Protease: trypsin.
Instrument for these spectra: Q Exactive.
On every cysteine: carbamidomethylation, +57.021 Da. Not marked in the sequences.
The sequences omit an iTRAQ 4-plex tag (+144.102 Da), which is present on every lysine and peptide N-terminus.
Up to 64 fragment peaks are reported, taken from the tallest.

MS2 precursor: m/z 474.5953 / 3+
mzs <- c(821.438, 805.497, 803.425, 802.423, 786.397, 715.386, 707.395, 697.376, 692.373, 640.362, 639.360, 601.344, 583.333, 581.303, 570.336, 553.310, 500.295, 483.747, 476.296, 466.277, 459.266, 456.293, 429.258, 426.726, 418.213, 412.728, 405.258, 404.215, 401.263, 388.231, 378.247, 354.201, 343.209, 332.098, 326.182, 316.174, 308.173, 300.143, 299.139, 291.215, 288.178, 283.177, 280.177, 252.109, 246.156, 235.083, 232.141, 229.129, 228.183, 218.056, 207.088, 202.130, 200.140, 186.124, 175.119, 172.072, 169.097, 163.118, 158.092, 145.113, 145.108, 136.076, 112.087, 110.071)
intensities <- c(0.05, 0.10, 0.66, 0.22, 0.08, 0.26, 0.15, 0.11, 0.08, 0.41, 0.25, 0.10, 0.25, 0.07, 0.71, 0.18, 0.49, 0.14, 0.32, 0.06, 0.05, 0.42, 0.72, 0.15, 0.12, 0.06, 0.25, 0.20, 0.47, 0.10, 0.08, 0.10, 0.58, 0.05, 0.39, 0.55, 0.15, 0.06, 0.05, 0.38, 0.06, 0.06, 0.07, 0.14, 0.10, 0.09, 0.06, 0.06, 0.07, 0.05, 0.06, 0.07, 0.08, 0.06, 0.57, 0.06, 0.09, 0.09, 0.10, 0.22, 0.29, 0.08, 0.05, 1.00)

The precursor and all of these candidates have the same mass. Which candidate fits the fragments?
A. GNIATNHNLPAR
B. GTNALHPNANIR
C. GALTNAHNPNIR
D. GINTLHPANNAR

Chosen: A (GNIATNHNLPAR). Matched fragment ions of the b and y series: 16 for A, 4 for B, 4 for C and 4 for D.

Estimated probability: 99%
Marked peaks: 110.071 (Imm-H); 112.087 (Imm-R-NH3); 145.108 (intact tag); 158.092 (y1-NH3); 169.097 (internal-PA); 175.119 (y1); 202.130 (b1); 229.129 (y2-NH3); 246.156 (y2); 252.109 (internal-NH); 288.178 (a2); 316.174 (b2); 326.182 (y3-NH3); 343.209 (y3); 354.201 (y6(2+)); 401.263 (a3); 418.213 (b7-NH3(2+)); 426.726 (b7(2+)); 429.258 (b3); 456.293 (y4); 483.747 (b8(2+)); 500.295 (b4); 553.310 (y5-NH3); 570.336 (y5); 583.333 (b5-H2O); 601.344 (b5); 697.376 (b6-H2O); 707.395 (y6); 715.386 (b6); 821.438 (y7)